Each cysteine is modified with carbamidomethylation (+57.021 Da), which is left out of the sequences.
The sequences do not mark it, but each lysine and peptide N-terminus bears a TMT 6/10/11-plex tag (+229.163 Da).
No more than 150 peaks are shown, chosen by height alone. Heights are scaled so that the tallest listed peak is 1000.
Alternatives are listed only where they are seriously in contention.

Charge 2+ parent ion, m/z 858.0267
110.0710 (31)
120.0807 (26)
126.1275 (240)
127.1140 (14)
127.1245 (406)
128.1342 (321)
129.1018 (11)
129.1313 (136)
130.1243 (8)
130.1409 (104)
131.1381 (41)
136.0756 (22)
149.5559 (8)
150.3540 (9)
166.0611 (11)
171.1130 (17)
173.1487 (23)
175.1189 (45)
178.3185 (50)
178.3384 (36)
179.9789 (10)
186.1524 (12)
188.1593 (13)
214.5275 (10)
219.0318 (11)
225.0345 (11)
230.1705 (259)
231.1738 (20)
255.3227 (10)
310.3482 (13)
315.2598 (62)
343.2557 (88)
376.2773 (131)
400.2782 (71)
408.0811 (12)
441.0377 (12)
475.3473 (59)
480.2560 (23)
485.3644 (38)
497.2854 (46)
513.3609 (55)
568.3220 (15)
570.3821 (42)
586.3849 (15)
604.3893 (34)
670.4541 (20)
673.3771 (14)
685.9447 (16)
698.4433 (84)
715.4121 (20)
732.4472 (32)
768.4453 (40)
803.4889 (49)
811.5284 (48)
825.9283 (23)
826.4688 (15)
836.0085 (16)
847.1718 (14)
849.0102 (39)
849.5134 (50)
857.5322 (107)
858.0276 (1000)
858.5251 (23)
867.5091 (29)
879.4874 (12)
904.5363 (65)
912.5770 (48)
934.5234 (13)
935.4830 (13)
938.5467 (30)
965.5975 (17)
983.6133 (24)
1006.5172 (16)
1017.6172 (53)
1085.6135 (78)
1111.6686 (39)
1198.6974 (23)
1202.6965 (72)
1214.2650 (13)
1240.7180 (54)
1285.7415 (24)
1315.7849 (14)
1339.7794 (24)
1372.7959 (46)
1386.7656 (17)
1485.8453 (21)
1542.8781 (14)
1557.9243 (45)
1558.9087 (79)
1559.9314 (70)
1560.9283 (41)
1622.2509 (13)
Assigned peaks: 126.1275 (tag reporter), 127.1245 (tag reporter), 128.1342 (tag reporter), 129.1313 (tag reporter), 130.1409 (tag reporter), 131.1381 (tag reporter), 171.1130 (int(GI)), 230.1705 (intact tag), 231.1738 (intact tag+i), 315.2598 (a1), 343.2557 (b1), 376.2773 (y1), 400.2782 (b2), 475.3473 (y2), 485.3644 (a3), 513.3609 (b3), 570.3821 (b4), 586.3849 (y3-18), 604.3893 (y3), 698.4433 (b5), 715.4121 (y4-17), 732.4472 (y4), 803.4889 (y5), 811.5284 (b6), 849.5134 (parent-17^2), 858.0276 (parent^2), 858.5251 (parent^2+i), 904.5363 (y6), 912.5770 (b7), 965.5975 (b8-18), 983.6133 (b8), 1017.6172 (y7), 1111.6686 (b9), 1202.6965 (y9), 1240.7180 (b10), 1315.7849 (y10), 1339.7794 (b11), 1372.7959 (y11)
ID: LGIGQLTAQEVK [high, 99%]
Modified residues: only the fixed ones
Elemental formula: C71[13C]8H137N17[15N]2O22
Theoretical neutral mass: 1714.0395 Da
Precursor mass error: -0.4 ppm
Observed mass: 1714.039 Da
Order not fixed by the main ion series: none

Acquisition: The sample comes from Homo sapiens. Sample details: material: cultured cells. The protease used was trypsin. Mass spectrometer: Orbitrap Fusion Lumos. Fragmentation method: HCD.